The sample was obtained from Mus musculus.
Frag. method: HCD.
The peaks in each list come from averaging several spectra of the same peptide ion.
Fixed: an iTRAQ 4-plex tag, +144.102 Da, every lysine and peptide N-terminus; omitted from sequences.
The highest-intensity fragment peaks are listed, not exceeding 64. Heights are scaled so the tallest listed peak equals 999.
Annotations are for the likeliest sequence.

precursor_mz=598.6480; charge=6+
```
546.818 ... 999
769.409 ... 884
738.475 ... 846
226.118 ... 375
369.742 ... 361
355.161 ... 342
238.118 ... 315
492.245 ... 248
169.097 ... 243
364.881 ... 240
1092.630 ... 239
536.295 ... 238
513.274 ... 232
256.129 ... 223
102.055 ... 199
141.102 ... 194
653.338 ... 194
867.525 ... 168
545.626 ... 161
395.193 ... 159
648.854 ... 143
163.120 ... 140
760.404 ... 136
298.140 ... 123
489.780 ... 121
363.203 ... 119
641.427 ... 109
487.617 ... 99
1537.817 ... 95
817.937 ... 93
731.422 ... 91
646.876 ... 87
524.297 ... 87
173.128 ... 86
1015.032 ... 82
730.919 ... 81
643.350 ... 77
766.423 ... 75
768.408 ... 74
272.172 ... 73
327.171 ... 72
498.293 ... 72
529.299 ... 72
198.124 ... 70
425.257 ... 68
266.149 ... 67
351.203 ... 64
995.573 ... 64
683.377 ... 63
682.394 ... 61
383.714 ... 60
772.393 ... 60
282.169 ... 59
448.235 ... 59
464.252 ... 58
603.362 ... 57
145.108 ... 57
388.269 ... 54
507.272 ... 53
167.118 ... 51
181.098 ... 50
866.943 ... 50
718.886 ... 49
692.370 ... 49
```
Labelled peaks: {"y2 +PR": 272.17, "y4 +PK": 641.43, "y5 +P": 738.48, "y5^2+": 369.74, "y6 +E": 867.53, "y7 +Q": 995.57, "y7^2+": 498.29, "y8 +P": 1092.63, "y8^2+": 546.82, "y8^3+": 364.88, "y9^2+ +L": 603.36, "y10^2+ +S": 646.88, "y11^2+ +A": 682.39, "y12^2+ +P": 730.92, "y12^3+": 487.62, "b1 +H": 282.17, "b3 +LE": 524.30, "b4 +E": 653.34, "b4^2+": 327.17, "b5 +L": 766.42, "b5^2+": 383.71, "b6^2+ +E": 448.24, "b8^2+ +EK": 648.85, "b9^2+ +S": 692.37, "y6-H2O^2+": 425.26, "y7-NH3^2+": 489.78, "b10-H2O^2+": 718.89, "b11-H3PO4": 1537.82, "b11-H3PO4^2+": 769.41, "b12-H3PO4^2+": 817.94, "b16-H3PO4^2+": 1015.03, "int. PA-CO": 141.10, "int. PA": 169.10, "int. PQ-CO": 198.12, "int. PQ": 226.12, "int. PAS-H2O": 238.12, "int. PAS": 256.13, "int. PPA": 266.15, "int. PAE": 298.14, "int. PQE": 355.16, "int. PPPA": 363.20, "int. PPAE": 395.19, "int. PPPAE": 492.25, "imm(E)": 102.06, "whole tag": 145.11, "y12^2+ isotope": 731.42}
Peptide call: HLEELEEKSAT[+79.9663]PPPAEPASLPQEPPKPR (prob. 55%); or HLEELEEKS[+79.9663]ATPPPAEPASLPQEPPKPR (prob. 40%)